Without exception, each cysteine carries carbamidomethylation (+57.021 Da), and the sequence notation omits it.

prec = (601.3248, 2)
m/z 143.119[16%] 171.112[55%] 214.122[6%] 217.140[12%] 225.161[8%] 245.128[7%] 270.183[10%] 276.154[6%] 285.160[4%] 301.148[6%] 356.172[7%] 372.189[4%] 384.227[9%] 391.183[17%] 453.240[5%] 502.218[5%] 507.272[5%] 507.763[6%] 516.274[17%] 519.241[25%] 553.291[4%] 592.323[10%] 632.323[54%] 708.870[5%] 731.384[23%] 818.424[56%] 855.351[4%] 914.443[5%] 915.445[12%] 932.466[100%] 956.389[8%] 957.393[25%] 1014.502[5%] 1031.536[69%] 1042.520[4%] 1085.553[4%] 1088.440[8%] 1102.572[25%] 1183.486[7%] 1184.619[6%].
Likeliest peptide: VAVNSVIQDEK
P(correct): 99%
Other possibilities: none
Mods: none
Chemical formula: C51H88N14O19
Theoretical neutral mass: 1200.6350 Da
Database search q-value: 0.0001
Protein: Coatomer subunit beta (CEY00_Acc22391, A0A2R6Q2D2)
Protein positions: 853-863
Observed mass: 1200.635 Da
Residues whose order the peaks leave open: S5-V6, E10-K11
Peak labels: y2 276.154, y3 391.183, y4 519.241, y5 632.323, y7 818.424, y8 932.466, y9 1031.536, y9(2+) 516.274, y10 1102.572, b2 171.112, b3 270.183, b4 384.227, y4-17 502.218, y8-17 915.445, y9-17 1014.502, y9-17(2+) 507.763, y10-17 1085.553, b5-18 453.240, b6-17 553.291, a2 143.119, prec-18(2+) 592.323, internal VNS 301.148, internal AVNS 372.189

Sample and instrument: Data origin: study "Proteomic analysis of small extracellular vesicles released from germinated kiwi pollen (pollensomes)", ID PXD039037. The sample under study is from Actinidia chinensis. The sample: material: extracellular vesicles from pollen; treatment: germinated pollen; medium: germination medium (10% sucrose, boric acid, calcium nitrate). Proteins were digested with trypsin. Recorded on TripleTOF 6600.